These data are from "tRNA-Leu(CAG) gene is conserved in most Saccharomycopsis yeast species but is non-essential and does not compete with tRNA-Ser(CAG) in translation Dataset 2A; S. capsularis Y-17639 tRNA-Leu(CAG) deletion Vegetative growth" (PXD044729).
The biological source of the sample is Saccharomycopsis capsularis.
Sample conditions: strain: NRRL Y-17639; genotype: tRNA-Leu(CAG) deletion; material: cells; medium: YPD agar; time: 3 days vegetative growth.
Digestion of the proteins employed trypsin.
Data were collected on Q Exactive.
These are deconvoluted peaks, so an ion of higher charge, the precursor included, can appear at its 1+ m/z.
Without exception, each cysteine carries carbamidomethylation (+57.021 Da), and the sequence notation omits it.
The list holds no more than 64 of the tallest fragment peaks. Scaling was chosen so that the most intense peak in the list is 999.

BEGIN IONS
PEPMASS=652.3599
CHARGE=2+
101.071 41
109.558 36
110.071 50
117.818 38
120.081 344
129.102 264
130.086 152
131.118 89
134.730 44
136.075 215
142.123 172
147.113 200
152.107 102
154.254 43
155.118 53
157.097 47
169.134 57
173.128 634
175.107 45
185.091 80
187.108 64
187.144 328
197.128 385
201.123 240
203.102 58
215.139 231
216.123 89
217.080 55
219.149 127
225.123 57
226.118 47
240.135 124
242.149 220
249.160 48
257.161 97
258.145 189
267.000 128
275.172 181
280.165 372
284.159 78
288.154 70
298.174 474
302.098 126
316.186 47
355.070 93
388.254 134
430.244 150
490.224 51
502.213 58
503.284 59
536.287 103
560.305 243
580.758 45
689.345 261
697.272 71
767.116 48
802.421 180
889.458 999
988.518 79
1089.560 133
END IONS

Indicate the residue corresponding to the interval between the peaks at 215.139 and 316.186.
Taking the difference yields 101.047, in agreement with threonine (T), residue mass 101.048.

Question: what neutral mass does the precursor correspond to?
1302.705 Da; that is (m/z − 1.00728) times 2.

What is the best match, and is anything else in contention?
LTTVSLEGDIQK (0.99)

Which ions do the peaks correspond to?
147.113 -> y1, 275.172 -> y2, 388.254 -> y3, 503.284 -> y4, 560.305 -> y5, 689.345 -> y6, 802.421 -> y7, 889.458 -> y8, 988.518 -> y9, 1089.560 -> y10, 215.139 -> b2, 316.186 -> b3, 129.102 -> y1-18, 130.086 -> y1-17, 257.161 -> y2-18, 258.145 -> y2-17, 536.287 -> y10-18^2, 197.128 -> b2-18, 298.174 -> b3-18, 187.144 -> a2, 173.128 -> int(TV-28), 175.107 -> int(TT-28), 185.091 -> int(TT-18), 187.108 -> int(VS), 201.123 -> int(TV), 203.102 -> int(TT), 242.149 -> int(IQ), 288.154 -> int(TVS), 302.098 -> int(EGD), 101.071 -> immonium Q

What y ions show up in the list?
y1, y2, y3, y4, y5, y6, y7, y8, y9 and y10.

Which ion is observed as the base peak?
For m/z 889.458, the assignment is y8: the last 8 residues (SLEGDIQK), charge 1+.